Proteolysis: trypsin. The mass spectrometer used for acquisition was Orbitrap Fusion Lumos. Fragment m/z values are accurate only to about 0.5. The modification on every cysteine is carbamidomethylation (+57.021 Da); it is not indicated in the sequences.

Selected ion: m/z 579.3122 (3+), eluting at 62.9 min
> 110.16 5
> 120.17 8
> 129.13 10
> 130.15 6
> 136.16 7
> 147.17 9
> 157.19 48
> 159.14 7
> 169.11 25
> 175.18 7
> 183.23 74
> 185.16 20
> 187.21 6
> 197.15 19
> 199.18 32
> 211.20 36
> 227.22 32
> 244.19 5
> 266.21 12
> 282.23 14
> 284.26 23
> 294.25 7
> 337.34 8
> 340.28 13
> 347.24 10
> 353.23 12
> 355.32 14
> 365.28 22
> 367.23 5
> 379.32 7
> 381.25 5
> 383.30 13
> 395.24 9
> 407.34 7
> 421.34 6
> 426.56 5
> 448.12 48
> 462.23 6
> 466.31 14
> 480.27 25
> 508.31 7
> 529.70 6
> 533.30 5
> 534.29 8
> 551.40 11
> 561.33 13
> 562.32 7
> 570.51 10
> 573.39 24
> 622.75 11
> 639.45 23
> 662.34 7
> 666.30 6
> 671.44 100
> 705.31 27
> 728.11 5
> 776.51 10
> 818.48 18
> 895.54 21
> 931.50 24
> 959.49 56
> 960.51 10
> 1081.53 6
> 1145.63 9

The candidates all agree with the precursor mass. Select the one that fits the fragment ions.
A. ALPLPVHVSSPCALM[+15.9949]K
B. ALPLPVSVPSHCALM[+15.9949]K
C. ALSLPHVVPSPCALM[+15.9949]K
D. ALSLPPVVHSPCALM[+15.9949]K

The answer is B.

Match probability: 99%
Assigned peaks: 147.17 = y1, 294.25 = y2, 407.34 = y3, 959.49 = y8, 480.27 = y8 2+, 529.70 = y9 2+, 1145.63 = y10, 622.75 = y11 2+, 671.44 = y12 2+, 448.12 = y12 3+, 728.11 = y13 2+, 776.51 = y14 2+, 185.16 = b2, 282.23 = b3, 395.24 = b4, 129.13 = y1-H2O, 662.34 = y12-H2O 2+, 157.19 = a2, 110.16 = H immonium, 960.51 = y8 isotope